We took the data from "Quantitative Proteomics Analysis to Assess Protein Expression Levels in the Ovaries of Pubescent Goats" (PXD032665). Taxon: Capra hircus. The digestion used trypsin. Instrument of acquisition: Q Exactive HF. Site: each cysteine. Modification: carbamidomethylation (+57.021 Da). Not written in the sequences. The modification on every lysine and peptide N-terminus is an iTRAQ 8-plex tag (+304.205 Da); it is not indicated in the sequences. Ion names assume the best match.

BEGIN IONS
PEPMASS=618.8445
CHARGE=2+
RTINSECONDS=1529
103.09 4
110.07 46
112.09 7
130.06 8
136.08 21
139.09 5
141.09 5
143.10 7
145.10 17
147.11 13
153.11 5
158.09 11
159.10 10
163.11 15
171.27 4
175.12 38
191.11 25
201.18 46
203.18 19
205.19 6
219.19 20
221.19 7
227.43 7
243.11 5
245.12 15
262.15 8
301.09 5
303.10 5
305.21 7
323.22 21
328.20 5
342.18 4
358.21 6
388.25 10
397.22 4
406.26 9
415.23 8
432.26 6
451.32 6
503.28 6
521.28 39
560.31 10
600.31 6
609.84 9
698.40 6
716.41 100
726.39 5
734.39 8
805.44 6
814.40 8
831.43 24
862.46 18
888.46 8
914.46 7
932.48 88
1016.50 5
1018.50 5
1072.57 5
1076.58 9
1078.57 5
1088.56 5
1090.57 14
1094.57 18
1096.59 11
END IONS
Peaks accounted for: 175.12 (y1) | 262.15 (y2) | 432.26 (y4) | 560.31 (y6) | 716.41 (y8) | 831.43 (y9) | 406.26 (b1) | 521.28 (b2) | 734.39 (b5) | 805.44 (b6) | 862.46 (b7) | 158.09 (y1-NH3) | 245.12 (y2-NH3) | 358.21 (y3-NH3) | 415.23 (y4-NH3) | 600.31 (y7-NH3) | 698.40 (y8-H2O) | 814.40 (y9-NH3) | 503.28 (b2-H2O) | 609.84 (prec-H2O²⁺) | 243.11 (int(GGAG)) | 112.09 (imm(R-NH3))
Best hit: TDVGGAGLSR, probability 0.99
Mods: only the fixed ones
Molecular formula: C44[13C]7H89N16[15N]O18
Calculated monoisotopic mass: 1235.6777 Da
Bonds covered: 8 of 9
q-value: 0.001
Observed mass: 1235.674 Da